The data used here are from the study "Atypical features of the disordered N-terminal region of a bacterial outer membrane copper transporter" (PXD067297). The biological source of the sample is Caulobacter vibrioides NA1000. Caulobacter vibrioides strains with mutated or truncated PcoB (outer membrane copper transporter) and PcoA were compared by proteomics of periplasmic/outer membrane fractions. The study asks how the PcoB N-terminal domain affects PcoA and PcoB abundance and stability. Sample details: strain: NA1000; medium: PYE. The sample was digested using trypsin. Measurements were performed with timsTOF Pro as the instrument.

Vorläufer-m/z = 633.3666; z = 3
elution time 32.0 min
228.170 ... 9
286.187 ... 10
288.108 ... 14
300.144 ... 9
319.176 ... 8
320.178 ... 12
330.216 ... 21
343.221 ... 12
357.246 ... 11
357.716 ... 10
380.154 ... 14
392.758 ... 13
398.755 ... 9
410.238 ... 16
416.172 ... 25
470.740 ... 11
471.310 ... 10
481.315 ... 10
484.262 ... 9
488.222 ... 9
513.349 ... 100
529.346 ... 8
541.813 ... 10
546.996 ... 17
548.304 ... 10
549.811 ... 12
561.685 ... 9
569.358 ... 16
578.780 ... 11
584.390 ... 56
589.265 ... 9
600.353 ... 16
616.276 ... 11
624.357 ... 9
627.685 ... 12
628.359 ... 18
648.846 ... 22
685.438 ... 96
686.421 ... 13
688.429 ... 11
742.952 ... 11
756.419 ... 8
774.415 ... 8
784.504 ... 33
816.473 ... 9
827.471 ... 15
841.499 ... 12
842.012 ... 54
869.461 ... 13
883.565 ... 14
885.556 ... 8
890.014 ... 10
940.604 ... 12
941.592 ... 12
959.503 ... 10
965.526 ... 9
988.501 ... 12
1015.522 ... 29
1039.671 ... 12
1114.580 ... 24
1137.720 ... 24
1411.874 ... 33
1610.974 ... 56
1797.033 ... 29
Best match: TDAGAAFKPVGVVTAPLKR, probability 0.99
Modified residues: none
Molecular formula: C86H144N24O24
Intensity explained: 54%
From protein: Amidase family protein (CCNA_01384, A0A0H3C7T1)
Peak identities:
228.170 ... 9 "none"
286.187 ... 10 "y2-NH3"
288.108 ... 14 "none"
300.144 ... 9 "none"
319.176 ... 8 "none"
320.178 ... 12 "none"
330.216 ... 21 "none"
343.221 ... 12 "y6++"
357.246 ... 11 "none"
357.716 ... 10 "none"
380.154 ... 14 "none"
392.758 ... 13 "y7++"
398.755 ... 9 "none"
410.238 ... 16 "none"
416.172 ... 25 "b5"
470.740 ... 11 "b10-H2O++"
471.310 ... 10 "none"
481.315 ... 10 "none"
484.262 ... 9 "none"
488.222 ... 9 "none"
513.349 ... 100 "y4"
529.346 ... 8 "none"
541.813 ... 10 "none"
546.996 ... 17 "none"
548.304 ... 10 "none"
549.811 ... 12 "none"
561.685 ... 9 "none"
569.358 ... 16 "none"
578.780 ... 11 "none"
584.390 ... 56 "y5"
589.265 ... 9 "none"
600.353 ... 16 "none"
616.276 ... 11 "b7-H2O"
624.357 ... 9 "none"
627.685 ... 12 "precursor-NH3+++"
628.359 ... 18 "none"
648.846 ... 22 "b14-H2O++"
685.438 ... 96 "y6"
686.421 ... 13 "none"
688.429 ... 11 "none"
742.952 ... 11 "none"
756.419 ... 8 "none"
774.415 ... 8 "none"
784.504 ... 33 "y7"
816.473 ... 9 "none"
827.471 ... 15 "none"
841.499 ... 12 "y17++"
842.012 ... 54 "none"
869.461 ... 13 "none"
883.565 ... 14 "y8"
885.556 ... 8 "none"
890.014 ... 10 "y18-H2O++"
940.604 ... 12 "y9"
941.592 ... 12 "none"
959.503 ... 10 "none"
965.526 ... 9 "none"
988.501 ... 12 "none"
1015.522 ... 29 "b11"
1039.671 ... 12 "y10"
1114.580 ... 24 "b12"
1137.720 ... 24 "none"
1411.874 ... 33 "y13"
1610.974 ... 56 "y16"
1797.033 ... 29 "y18"